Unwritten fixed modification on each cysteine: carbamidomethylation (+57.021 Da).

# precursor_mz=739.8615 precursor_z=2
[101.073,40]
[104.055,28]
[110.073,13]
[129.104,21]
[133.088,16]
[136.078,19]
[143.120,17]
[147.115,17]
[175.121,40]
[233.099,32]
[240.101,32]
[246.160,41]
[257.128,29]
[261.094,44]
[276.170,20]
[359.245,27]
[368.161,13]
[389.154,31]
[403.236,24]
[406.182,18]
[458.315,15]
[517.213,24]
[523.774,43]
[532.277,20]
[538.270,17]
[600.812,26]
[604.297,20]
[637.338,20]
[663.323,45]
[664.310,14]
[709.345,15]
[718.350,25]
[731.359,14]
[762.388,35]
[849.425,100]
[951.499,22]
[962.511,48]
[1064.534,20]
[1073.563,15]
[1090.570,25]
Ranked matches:
1) MEQQLSVMENAAK (99%)
Elemental formula: C60H103N17O22S2; Monoisotopic mass: 1477.6905 Da; Explained intensity: 54%; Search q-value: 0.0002; Neutral mass: 1477.708 Da; Order not fixed by the main ion series: M1-E2, N10-A12
Peak labels: y8 = 849.425; y9 = 962.511; y6 = 663.323; b2 = 261.094; imm(Q) = 101.073; y7 = 762.388; a2 = 233.099; b3 = 389.154; internal QQ = 257.128; imm(M) = 104.055; y11-H2O^2+ = 600.812; y10 = 1090.570; b4 = 517.213; y4 = 403.236; y1-H2O = 129.104; y5 = 532.277; y1 = 147.115

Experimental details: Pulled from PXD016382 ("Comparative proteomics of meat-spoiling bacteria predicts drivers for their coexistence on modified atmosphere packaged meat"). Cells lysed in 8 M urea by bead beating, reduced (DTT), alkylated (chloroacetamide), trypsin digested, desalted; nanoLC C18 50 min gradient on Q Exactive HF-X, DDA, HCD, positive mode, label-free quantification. Sample conditions: material: bacterial cells; medium: meat simulation medium; time: exponential growth phase. enzyme=trypsin. For these measurements the instrument was Q Exactive HF-X and fragmentation was done by HCD.